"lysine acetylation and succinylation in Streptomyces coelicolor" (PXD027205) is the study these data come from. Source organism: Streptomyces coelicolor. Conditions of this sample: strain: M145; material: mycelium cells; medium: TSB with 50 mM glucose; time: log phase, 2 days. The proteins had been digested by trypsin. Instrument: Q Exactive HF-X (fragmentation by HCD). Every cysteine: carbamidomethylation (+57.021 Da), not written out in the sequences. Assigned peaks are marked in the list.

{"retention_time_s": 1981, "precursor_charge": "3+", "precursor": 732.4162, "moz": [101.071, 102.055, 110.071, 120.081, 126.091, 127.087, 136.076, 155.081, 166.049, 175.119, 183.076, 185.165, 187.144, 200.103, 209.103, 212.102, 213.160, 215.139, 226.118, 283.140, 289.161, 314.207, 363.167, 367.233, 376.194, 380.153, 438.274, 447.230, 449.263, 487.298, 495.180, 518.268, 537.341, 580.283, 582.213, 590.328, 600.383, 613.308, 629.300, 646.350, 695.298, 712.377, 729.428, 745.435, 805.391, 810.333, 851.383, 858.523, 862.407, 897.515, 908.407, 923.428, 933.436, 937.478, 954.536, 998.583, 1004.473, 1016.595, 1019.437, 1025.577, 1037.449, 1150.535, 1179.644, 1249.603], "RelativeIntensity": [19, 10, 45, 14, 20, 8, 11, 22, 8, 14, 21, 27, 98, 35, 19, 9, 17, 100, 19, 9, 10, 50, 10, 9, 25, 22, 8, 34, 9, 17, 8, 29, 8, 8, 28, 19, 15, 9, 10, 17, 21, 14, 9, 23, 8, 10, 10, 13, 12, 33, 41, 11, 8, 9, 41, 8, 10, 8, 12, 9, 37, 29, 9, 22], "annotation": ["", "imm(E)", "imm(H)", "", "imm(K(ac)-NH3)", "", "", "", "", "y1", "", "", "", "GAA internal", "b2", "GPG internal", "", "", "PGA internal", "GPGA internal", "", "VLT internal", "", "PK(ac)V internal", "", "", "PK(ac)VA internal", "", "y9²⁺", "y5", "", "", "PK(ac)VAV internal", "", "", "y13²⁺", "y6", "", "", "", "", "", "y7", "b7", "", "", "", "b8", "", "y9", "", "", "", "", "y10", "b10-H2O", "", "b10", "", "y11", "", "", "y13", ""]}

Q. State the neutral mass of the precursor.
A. Take the m/z, subtract 1.00728, multiply what remains by 3, and you get 2194.227 Da.

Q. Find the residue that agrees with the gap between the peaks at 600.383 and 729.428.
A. With a residue mass of 129.043, glutamate (E) matches the gap of 129.045.

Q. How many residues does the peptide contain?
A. Residue count: 23.

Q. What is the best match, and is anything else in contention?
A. {"AHPK(ac)VAVLTGPGAGPAELGAALR": "near certain"}

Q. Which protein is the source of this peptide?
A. Precorrin-6Y C5,15-methyltransferase (SCO1856, Q93RX0), residues 132 to 154.

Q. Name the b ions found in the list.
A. b2, b7, b8 and b10.

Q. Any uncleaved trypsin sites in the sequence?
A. The peptide contains none.

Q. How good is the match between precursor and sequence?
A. The computed m/z is 732.4147; the error is therefore +2.1 ppm.